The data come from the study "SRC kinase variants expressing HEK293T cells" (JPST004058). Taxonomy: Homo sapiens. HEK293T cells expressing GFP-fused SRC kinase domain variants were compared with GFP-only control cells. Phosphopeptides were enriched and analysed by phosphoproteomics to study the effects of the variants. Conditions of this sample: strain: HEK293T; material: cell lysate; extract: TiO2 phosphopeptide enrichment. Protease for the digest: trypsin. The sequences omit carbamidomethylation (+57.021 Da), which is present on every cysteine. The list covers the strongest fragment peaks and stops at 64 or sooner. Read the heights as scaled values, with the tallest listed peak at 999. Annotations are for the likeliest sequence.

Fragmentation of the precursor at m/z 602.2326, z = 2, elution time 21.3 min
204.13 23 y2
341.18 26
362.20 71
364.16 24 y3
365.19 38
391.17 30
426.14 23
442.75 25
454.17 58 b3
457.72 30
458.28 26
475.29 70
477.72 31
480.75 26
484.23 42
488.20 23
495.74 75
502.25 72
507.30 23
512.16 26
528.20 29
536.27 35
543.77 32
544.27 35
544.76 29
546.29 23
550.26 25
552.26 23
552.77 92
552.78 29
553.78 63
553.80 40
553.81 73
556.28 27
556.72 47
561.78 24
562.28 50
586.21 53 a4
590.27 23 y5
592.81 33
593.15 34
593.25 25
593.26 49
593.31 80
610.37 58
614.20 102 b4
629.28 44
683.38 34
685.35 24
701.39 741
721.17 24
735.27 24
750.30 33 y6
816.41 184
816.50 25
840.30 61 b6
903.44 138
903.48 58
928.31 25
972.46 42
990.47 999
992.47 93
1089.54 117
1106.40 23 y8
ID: PY[Phospho]LCPECGK - 45%